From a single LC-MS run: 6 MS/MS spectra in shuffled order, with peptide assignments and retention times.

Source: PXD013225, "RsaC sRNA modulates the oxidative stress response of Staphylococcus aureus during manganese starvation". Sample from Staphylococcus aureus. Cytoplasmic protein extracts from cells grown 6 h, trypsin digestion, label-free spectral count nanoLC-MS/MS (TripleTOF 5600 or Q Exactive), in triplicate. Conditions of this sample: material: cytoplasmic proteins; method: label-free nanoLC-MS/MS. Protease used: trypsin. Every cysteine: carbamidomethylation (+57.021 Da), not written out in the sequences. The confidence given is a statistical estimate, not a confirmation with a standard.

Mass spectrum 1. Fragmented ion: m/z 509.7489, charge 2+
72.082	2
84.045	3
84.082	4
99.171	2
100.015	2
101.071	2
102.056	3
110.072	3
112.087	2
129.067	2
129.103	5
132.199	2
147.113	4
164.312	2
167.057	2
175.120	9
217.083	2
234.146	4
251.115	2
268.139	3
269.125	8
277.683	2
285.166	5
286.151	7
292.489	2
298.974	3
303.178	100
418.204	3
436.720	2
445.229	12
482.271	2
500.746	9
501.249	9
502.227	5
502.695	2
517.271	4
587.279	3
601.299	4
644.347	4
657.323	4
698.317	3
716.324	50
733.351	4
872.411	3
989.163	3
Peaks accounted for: y2 at 303.178 | b6 at 716.324 | y7++ at 445.229 | parent-H2O++ M+1 at 501.249 | y1 at 175.120 | parent-H2O++ at 500.746 | b2-NH3 at 269.125 | b2 at 286.151 | b4 at 502.227 | y2-H2O at 285.166 | y6 at 733.351 | b5 at 601.299 | y4 at 517.271 | b6-H2O at 698.317 | a1 at 102.056 | y3 at 418.204 | imm(E-H2O) at 84.045 | b2-H2O at 268.139 | imm(Q) at 101.071 | imm(R-NH3) at 112.087 | y7-NH3++ at 436.720 | int. SE at 217.083 | imm(V) at 72.082
Possible peptides:
1. ERSEVDQR	almost certain
RT: 19.3 min

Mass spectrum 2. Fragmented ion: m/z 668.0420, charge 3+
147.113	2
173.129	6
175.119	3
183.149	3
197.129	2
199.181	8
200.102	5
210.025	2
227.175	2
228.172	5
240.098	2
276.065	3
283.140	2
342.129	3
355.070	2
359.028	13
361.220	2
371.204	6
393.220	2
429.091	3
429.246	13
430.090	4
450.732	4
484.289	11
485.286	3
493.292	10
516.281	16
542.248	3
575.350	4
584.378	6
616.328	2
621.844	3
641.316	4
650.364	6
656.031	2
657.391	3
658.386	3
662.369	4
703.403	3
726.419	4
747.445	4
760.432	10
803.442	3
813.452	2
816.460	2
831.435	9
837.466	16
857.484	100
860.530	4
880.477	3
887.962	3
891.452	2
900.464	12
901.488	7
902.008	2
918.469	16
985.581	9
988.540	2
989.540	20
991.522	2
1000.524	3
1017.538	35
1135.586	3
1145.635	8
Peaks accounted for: y8 at 857.484 | b9 at 1017.538 | a9 at 989.540 | b8 at 918.469 | y8++ at 429.246 | b8-H2O at 900.464 | b4 at 484.289 | y7 at 760.432 | y9++ at 493.292 | b7 at 831.435 | y9 at 985.581 | b10 at 1145.635 | b3 at 371.204 | b12++ at 650.364 | int. VK at 228.172 | parent-NH3+++ at 662.369 | b8-H2O++ at 450.732 | y5 at 575.350 | b11++ at 621.844 | y1 at 175.119 | a7 at 803.442 | y15++ at 816.460 | y3 at 361.220 | int. PGQ at 283.140
Possible peptides:
1. RVDIPSYSVKPGQTISVR	almost certain
RT: 120.3 min

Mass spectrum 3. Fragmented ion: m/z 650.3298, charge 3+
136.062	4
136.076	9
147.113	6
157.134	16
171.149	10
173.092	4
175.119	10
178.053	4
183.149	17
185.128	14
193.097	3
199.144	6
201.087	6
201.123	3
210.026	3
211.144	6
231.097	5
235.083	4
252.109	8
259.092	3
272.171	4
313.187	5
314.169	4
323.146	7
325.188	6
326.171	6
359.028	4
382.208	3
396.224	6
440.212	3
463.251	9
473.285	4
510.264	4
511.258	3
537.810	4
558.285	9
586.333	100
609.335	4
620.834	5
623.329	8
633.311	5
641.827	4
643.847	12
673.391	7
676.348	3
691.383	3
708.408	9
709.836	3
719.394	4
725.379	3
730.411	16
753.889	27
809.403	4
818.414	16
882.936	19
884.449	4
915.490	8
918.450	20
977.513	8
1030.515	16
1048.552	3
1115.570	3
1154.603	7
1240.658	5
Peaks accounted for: y10++ at 586.333 | y13++ at 753.889 | y16++ at 918.450 | y15++ at 882.936 | int. PL-CO at 183.149 | a2 at 157.134 | y14++ at 818.414 | b2 at 185.128 | y11++ at 643.847 | y1 at 175.119 | imm(Y) at 136.076 | int. AE at 201.087 | int. PL at 211.144 | int. EE-CO at 231.097 | y8++ at 473.285 | int. AE-CO at 173.092 | y14-H2O++ at 809.403 | b3 at 314.169 | y9++ at 537.810 | int. EE at 259.092 | y12++ at 725.379
Possible peptides:
1. IAEEGYDPEYGARPLIR	almost certain
Probably mixed in: VVNPLGQPIDGQGPINTTK [z=3] - y1 at 147.113 | b2 at 199.144 | b3 at 313.187 | y4 at 463.251 | y6 at 673.391 | b7 at 708.408 | y7 at 730.411 | y9 at 915.490 | y10 at 1030.515 | y12 at 1240.658
RT: 101.4 min

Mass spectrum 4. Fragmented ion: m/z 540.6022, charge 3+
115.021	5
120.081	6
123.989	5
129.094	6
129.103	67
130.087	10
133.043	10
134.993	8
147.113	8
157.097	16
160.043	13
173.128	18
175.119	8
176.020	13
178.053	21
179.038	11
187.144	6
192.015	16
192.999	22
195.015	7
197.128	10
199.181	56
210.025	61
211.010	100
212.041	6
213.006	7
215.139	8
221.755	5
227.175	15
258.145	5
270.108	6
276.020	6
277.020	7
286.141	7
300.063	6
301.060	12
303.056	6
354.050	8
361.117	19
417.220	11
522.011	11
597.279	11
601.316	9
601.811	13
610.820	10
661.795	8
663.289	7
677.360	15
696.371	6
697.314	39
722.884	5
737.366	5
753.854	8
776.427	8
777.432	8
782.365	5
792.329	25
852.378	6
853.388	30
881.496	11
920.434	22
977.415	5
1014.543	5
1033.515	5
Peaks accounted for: a2 at 199.181 | y12++ at 697.314 | y7 at 792.329 | y8 at 920.434 | int. AEC at 361.117 | b2 at 227.175 | y4 at 417.220 | y10++ at 597.279 | imm(C(cam)) at 133.043 | y11++ at 661.795 | y1 at 175.119 | y13++ at 753.854 | y6 at 663.289 | y9 at 1033.515
Possible peptides:
1. IIAECIKEMDQGGR	almost certain
RT: 90.5 min

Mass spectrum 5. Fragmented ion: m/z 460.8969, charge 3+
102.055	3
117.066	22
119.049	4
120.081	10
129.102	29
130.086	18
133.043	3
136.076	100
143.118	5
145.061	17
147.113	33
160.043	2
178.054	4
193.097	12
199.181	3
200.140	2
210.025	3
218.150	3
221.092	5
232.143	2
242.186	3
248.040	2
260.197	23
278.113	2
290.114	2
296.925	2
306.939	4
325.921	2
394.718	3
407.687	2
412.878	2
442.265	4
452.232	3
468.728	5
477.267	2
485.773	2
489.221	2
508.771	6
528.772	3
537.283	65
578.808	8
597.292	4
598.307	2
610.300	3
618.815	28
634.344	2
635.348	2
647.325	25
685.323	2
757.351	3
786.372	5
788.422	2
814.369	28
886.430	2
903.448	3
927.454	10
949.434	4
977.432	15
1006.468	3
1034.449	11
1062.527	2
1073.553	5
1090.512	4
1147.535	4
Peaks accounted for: imm(Y) at 136.076 | y9++ at 537.283 | y1 at 147.113 | y1-H2O at 129.102 | y10++ at 618.815 | y11++ at 647.325 | y2 at 260.197 | a2 at 117.066 | y1-NH3 at 130.086 | b2 at 145.061 | int. GY-CO at 193.097 | y8++ at 508.771 | int. GY at 221.092 | y9 at 1073.553 | y9-NH3++ at 528.772 | y10-NH3++ at 610.300 | y6++ at 394.718 | y7 at 903.448 | y7++ at 452.232 | y2-H2O at 242.186 | imm(E) at 102.055 | b3-H2O at 290.114 | y6 at 788.422 | y10+++ at 412.878 | y7-NH3 at 886.430 | int. GYG at 278.113
Possible peptides:
1. SGYGLDRENELK	almost certain
RT: 74.9 min

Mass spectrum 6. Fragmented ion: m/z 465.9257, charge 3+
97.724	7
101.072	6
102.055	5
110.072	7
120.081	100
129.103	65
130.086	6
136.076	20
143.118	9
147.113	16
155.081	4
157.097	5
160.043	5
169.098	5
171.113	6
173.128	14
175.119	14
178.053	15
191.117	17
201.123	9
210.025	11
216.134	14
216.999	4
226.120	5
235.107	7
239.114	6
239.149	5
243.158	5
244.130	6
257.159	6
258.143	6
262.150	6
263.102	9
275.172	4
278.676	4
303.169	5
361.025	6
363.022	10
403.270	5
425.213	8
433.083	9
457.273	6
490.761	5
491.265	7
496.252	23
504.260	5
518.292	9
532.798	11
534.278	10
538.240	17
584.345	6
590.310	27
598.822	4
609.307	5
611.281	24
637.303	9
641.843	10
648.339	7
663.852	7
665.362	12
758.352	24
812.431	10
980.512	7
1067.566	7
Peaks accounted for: imm(F) at 120.081 | y1-H2O at 129.103 | y1 at 147.113 | a2 at 173.128 | y5 at 665.362 | y6 at 812.431 | y9++ at 534.278 | y11++ at 641.843 | b2 at 201.123 | y4 at 518.292 | y8 at 980.512 | y5-NH3 at 648.339 | y9 at 1067.566 | imm(Q) at 101.072 | y1-NH3 at 130.086 | b5++ at 257.159 | b6 at 584.345 | y2-NH3 at 258.143 | y8++ at 490.761 | y3 at 403.270 | int. SKS at 303.169 | y2 at 275.172
Possible peptides:
1. LSKSPAFFDKQK	almost certain
Probably mixed in: THNQGVFDAYSR [z=3] - y1 at 175.119 | b2 at 239.114 | y2 at 262.150 | y3 at 425.213 | y4 at 496.252 | b5 at 538.240 | y5 at 611.281 | b6 at 637.303 | y6 at 758.352
RT: 87.5 min